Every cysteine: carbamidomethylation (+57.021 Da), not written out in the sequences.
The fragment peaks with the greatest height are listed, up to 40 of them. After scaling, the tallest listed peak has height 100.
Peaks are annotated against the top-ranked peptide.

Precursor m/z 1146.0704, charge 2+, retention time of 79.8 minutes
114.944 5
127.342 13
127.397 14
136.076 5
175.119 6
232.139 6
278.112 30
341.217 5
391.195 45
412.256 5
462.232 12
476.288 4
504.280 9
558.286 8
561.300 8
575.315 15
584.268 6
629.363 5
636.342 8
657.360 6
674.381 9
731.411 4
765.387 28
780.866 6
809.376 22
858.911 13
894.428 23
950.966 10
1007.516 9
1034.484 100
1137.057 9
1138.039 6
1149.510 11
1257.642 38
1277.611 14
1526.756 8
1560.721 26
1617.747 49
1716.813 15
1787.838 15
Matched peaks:
* 175.119 = y1+
* 232.139 = y2+
* 636.342 = y6+
* 765.387 = y7+
* 1034.484 = y10+
* 1149.510 = y11+
* 1277.611 = y12+
* 1560.721 = y15+
* 780.866 = y15++
* 1617.747 = y16+
* 809.376 = y16++
* 1716.813 = y17+
* 858.911 = y17++
* 1787.838 = y18+
* 894.428 = y18++
* 950.966 = y19++
* 1007.516 = y20++
* 278.112 = b2+
* 391.195 = b3+
* 504.280 = b4+
* 575.315 = b5+
* 674.381 = b6+
* 731.411 = b7+
* 1257.642 = b12+
* 1526.756 = b15+
* 558.286 = b5-NH3+
* 657.360 = b6-NH3+
* 476.288 = a4+
* 1137.057 = parent-H2O++
* 341.217 = int NLI
* 412.256 = int NLIA
* 136.076 = Y immonium
Peptide candidates:
  YNLIAVGPADKDPGDEGSFIGR: 0.99
Molecular formula: C101H155N27O34
Monoisotopic mass: 2290.1230 Da
Error: +1.4 ppm
Observed mass: 2290.126 Da
Order not shown by the fragments: Y1-N2, P8-D10, P13-D15, G17-I20

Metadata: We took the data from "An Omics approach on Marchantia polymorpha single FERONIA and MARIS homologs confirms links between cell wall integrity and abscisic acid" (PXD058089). Species sampled: Marchantia polymorpha. The sample: run type: fraction series; material: thallus with rhizoids; pooled conditions: Tak-1, Tak-2, Mpfer-1, Mpmri-1; extract: strong cation exchange fractionation; fraction: SCX fraction 8. Cleavage enzyme: trypsin. The mass spectrometer used was Q Exactive Plus, with HCD as the fragmentation method.